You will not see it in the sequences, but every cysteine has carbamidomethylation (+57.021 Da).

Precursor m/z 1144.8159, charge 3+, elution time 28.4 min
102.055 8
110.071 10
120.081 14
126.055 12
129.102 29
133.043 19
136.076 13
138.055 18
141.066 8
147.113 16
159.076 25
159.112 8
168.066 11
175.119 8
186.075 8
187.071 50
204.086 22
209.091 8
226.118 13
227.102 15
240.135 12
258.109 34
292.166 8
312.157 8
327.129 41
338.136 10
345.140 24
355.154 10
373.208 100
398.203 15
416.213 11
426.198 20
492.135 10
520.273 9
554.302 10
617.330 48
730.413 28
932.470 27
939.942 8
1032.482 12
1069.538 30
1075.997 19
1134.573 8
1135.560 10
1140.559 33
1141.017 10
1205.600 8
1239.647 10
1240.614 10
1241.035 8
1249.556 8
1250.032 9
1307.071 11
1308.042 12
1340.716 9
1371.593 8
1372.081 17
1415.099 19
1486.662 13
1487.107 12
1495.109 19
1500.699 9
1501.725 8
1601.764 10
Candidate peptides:
* GEASVCSEDW(diox)ESGEEFTCTVAHSDLPFPEK (85%)
Modifications: dioxidation on W10; Precursor error: +5.1 ppm; Share of listed intensity explained: 68%; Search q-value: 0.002; Precursor neutral mass: 3431.426 Da; Order not shown by the fragments: G1-E2, W10-E11, G13-F16, C18-T19, S23-D24, P28-E29
Ion assignments:
m/z 102.055: immonium E
m/z 110.071: immonium H
m/z 120.081: immonium F
m/z 129.102: y1-H2O
m/z 133.043: immonium C(cam)
m/z 147.113: y1
m/z 159.076: a2
m/z 187.071: b2
m/z 209.091: int PE-H2O
m/z 227.102: int PE
m/z 258.109: b3
m/z 327.129: b4-H2O
m/z 345.140: b4
m/z 373.208: y3
m/z 426.198: b5-H2O
m/z 520.273: y4
m/z 617.330: y5
m/z 730.413: y6
m/z 932.470: y8
m/z 1032.482: y18++
m/z 1069.538: y9
m/z 1075.997: y19++
m/z 1140.559: y10
m/z 1239.647: y11
m/z 1241.035: y21-NH3++
m/z 1249.556: y21++
m/z 1307.071: y22++
m/z 1371.593: y23++
m/z 1415.099: y24++
m/z 1495.109: y25++
m/z 1500.699: y13
m/z 1601.764: y14

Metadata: Cleavage enzyme: trypsin. The instrument was Orbitrap Exploris 480.